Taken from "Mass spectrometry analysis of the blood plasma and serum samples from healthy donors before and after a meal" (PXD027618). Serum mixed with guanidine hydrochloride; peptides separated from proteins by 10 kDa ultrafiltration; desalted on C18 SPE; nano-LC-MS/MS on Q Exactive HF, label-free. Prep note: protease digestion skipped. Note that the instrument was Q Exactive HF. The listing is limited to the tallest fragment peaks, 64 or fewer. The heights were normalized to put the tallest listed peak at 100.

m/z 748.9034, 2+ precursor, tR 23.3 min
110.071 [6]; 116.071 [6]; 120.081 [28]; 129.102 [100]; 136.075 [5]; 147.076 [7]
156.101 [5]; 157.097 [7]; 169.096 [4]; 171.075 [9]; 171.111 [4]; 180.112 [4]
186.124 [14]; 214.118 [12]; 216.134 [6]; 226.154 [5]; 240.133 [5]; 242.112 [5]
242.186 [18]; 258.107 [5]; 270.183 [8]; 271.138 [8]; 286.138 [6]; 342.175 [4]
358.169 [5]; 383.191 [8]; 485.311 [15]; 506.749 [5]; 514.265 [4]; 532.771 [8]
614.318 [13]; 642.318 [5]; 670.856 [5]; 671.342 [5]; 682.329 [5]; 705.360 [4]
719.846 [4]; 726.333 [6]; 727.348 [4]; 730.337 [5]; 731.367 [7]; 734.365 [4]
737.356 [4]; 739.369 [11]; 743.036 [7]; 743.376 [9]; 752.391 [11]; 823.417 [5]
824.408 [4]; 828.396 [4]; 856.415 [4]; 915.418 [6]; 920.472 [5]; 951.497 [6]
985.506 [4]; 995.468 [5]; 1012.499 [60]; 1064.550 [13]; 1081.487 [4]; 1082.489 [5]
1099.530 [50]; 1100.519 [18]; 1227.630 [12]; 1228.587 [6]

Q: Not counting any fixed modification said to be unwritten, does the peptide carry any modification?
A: No, there is none to report.

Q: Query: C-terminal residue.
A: Q, that is, glutamine.

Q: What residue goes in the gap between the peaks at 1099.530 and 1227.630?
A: Observed 128.100, residue mass 128.095, matched to lysine (K).

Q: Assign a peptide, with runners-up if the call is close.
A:
#1 GVIKSPSWQRPNQ, probability 99%

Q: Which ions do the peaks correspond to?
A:
  129.10 a2
  147.08 y1
  157.10 b2
  216.13 KS internal
  242.19 a3
  270.18 b3
  358.17 y3
  485.31 b5
  506.75 y8++
  514.27 y4
  614.32 y10++
  670.86 y11++
  828.40 y6
  995.47 y8-NH3
  1012.50 y8
  1082.49 y9-NH3
  1099.53 y9
  1227.63 y10

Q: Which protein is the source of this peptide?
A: PDZ and LIM domain protein 5 (PDLIM5, Q96HC4), residues 356 to 368.

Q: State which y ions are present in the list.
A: y1, y3, y4, y6, y8, y9, y10 and y11.